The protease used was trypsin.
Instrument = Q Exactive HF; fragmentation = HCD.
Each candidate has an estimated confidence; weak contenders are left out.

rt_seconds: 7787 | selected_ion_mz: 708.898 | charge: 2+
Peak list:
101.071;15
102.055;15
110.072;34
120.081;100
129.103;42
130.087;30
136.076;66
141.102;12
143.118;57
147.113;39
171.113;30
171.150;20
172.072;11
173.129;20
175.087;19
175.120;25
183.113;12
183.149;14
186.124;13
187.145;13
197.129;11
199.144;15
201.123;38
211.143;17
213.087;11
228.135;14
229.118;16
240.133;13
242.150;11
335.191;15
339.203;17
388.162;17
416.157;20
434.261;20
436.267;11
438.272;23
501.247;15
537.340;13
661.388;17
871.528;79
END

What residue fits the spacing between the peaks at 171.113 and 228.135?
Between the peaks lies a gap of 57.022, matching glycine (G), for which the residue mass is 57.021.

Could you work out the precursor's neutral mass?
Multiplying (m/z − 1.00728) by 2 gives a neutral mass of 1415.781 Da.

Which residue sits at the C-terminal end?
Lysine (K).

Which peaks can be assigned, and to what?
Imm-F 120.08
y9 871.53
a2 143.12
y1-H2O 129.10
y1 147.11
internal VT 201.12
y1-NH3 130.09
b2 171.11
internal PLGAV 438.27
internal VV-CO 171.15
internal VT-CO 173.13
y4 434.26
internal PLGA 339.20
y7 661.39
internal PL 211.14
internal VV 199.14
y3 335.19
internal PL-CO 183.15
b3 228.14
internal PLGAVV 537.34
internal VT-H2O 183.11
internal GN 172.07
internal LGA 242.15
y9 2+ 436.27

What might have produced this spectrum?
{"GIGNGFPLGAVVTSK": 0.99}

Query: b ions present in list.
b2 and b3.

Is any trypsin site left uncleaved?
The peptide contains none.

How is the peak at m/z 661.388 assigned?
m/z 661.388 corresponds to y7, i.e. the last 7 residues (GAVVTSK), charge 1+.

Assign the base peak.
Peak at m/z 120.081, assigned Imm-F: the immonium ion of phenylalanine.